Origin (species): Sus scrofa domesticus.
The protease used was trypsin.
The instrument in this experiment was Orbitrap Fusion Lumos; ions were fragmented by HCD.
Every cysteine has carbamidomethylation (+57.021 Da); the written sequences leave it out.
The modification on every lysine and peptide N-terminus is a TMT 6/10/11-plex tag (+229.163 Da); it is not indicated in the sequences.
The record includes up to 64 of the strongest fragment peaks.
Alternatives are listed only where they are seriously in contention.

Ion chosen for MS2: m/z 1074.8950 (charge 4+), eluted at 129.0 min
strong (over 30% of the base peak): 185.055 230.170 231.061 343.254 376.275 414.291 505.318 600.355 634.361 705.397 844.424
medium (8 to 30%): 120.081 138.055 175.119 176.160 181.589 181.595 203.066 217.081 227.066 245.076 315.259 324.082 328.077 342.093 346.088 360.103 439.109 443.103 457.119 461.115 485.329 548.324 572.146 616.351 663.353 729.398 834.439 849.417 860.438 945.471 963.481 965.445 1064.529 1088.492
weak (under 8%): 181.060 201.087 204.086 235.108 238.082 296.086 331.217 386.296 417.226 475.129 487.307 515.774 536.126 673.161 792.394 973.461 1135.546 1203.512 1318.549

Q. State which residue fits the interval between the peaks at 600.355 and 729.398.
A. The spacing comes out at 129.043. That corresponds to glutamate (E), residue mass 129.043.

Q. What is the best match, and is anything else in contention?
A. LAADEDEDDDEDDDDDDEDDDDDDFDDEEAEEK
Confidence: firm
Alternative assignments: none

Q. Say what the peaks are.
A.
  120.081 imm. F
  201.087 int EA
  203.066 int DD-CO
  217.081 int DE-CO
  227.066 int DE-H2O
  230.170 whole tag
  231.061 int DD
  245.076 int DE
  315.259 a1
  342.093 int DED-H2O
  343.254 b1
  346.088 int DDD
  360.103 int DED
  376.275 y1
  386.296 a2
  414.291 b2
  461.115 int DDDD
  475.129 int DEDD
  485.329 b3
  487.307 y2-H2O
  505.318 y2
  600.355 b4
  616.351 y3-H2O
  634.361 y3
  705.397 y4
  729.398 b5
  834.439 y5
  844.424 b6
  945.471 y6-H2O
  963.481 y6
  973.461 b7
  1088.492 b8
  1203.512 b9
  1318.549 b10